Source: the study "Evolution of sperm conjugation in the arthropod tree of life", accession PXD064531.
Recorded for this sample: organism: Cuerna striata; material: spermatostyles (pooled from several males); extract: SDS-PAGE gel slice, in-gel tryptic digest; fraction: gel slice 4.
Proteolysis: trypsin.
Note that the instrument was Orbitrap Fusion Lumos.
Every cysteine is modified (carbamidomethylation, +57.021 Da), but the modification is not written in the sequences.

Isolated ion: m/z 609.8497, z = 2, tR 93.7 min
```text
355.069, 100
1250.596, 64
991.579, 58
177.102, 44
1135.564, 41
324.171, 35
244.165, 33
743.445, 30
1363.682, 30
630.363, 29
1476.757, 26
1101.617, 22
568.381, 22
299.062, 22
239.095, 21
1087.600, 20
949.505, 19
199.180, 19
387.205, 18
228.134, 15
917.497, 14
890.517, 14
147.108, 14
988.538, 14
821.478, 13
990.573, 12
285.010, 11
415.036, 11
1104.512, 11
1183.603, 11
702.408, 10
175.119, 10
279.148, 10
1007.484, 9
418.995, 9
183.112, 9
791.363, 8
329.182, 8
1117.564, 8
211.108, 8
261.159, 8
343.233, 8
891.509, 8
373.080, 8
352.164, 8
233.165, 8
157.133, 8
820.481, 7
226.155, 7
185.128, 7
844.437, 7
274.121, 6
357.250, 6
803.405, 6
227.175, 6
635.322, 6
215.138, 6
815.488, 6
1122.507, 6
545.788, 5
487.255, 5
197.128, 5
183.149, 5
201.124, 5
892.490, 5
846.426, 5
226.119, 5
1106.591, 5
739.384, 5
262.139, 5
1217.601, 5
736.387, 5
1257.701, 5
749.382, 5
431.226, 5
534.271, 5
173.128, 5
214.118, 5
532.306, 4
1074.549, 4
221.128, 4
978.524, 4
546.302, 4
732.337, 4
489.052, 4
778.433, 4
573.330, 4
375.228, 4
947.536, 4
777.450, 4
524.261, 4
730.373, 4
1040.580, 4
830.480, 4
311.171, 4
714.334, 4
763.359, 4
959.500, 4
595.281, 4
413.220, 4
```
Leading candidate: LNTFICLLPK (99%)
Modifications: only the fixed ones | Molecular formula: C57H95N13O14S | Calculated mass: 1217.6842 Da | Error: +0.5 ppm | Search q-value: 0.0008
Marked peaks: 244.17 is y(2), 743.45 is y(6), 630.36 is y(5), 1087.60 is y(9)-H2O, 228.13 is b(2), 890.52 is y(7), 329.18 is b(3), 211.11 is b(2)-NH3, 226.16 is y(2)-H2O, 844.44 is b(7)-H2O, 357.25 is y(3), 732.34 is b(6)-NH3, 311.17 is b(3)-H2O